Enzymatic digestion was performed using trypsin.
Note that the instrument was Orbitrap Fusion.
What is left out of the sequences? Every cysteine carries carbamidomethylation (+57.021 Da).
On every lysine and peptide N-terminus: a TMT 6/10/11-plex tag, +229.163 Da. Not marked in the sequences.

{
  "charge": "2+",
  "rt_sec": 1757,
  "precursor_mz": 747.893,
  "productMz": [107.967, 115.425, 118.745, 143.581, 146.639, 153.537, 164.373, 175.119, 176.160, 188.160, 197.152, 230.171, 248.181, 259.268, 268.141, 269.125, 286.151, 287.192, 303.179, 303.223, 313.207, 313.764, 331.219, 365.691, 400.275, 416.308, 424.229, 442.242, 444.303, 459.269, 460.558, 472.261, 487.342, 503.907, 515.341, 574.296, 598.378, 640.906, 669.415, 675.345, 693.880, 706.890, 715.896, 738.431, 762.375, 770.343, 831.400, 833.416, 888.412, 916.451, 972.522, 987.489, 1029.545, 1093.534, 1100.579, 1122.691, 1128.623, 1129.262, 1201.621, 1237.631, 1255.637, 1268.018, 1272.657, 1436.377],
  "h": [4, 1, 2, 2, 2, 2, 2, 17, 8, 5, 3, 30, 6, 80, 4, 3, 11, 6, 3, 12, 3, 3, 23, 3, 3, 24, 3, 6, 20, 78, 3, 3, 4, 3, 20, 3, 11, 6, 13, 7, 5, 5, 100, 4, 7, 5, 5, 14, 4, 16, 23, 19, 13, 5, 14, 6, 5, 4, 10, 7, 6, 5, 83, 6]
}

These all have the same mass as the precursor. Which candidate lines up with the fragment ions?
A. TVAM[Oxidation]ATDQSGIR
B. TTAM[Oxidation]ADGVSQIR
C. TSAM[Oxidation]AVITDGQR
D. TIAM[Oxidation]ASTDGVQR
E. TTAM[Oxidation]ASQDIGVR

D

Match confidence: 99%
Marked peaks:
precursor-CH4SO++	715.896
y4	459.269
intact tag	230.171
a2	416.308
b1	331.219
b8-CH4SO	972.522
b2	444.303
b3	515.341
y10-CH4SO	987.489
y1	175.119
y9-CH4SO	916.451
y11-CH4SO	1100.579
y8	833.416
b5-CH4SO	669.415
b9-CH4SO	1029.545
a1	303.223
y2-NH3	286.151
b4-CH4SO	598.378
y7	762.375
y6	675.345
y4-NH3	442.242
b9	1093.534
a3	487.342
y2	303.179
y5	574.296